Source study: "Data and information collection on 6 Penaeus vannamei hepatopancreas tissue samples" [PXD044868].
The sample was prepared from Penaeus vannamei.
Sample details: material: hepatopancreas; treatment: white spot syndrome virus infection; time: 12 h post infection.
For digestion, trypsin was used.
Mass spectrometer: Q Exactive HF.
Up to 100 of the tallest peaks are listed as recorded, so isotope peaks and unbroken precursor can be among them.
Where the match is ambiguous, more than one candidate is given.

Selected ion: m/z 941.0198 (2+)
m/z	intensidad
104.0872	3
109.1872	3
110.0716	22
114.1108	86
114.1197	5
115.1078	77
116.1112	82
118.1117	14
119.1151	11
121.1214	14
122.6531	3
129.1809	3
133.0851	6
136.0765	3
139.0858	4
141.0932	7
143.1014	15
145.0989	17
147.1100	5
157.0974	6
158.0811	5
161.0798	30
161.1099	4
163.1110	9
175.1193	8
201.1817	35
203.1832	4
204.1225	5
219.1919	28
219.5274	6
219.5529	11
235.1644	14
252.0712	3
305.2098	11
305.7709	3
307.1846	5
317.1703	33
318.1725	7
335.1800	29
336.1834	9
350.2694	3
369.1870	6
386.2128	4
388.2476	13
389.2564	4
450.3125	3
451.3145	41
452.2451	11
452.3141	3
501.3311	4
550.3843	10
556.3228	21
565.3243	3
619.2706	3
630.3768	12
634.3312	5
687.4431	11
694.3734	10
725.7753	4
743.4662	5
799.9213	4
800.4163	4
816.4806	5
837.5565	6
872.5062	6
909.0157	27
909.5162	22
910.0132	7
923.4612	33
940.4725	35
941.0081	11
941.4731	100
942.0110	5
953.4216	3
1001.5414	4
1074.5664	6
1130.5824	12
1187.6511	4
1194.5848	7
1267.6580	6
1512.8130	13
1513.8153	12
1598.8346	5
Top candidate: (+304.21)-M(+15.99)LEIEEEHVK(+304.21) (99%)
Precursor mass error: +4.0 ppm
Share of listed intensity explained: 46%
Bond coverage: 8 of 9
Protein: T-complex protein 1 subunit gamma (C7M84_004987, A0A3R7MH58)
Position in protein: 269-278
Species: Penaeus vannamei
Neutral mass: 1880.025 Da
Residues whose order the peaks leave open: none
Ions assigned: y1 at 451.3145; y2 at 550.3843; y3 at 687.4431; y4 at 816.4806; y6 at 1074.5664; y7 at 1187.6511; b1 at 452.2451; b2 at 565.3243; b3 at 694.3734; b7 at 1194.5848; b2-CH4SO at 501.3311; b3-CH4SO at 630.3768; b6-CH4SO at 1001.5414; b7-CH4SO at 1130.5824; precursor-CH4SO 2+ at 909.0157; precursor 2+ at 941.0081; immonium H at 110.0716; whole tag at 305.2098; reporter at 114.1108; reporter at 114.1197; reporter at 115.1078; reporter at 116.1112; reporter at 118.1117; reporter at 119.1151; reporter at 121.1214; y1 M+1 at 452.3141; precursor-CH4SO 2+ M+1 at 909.5162; precursor-CH4SO 2+ M+2 at 910.0132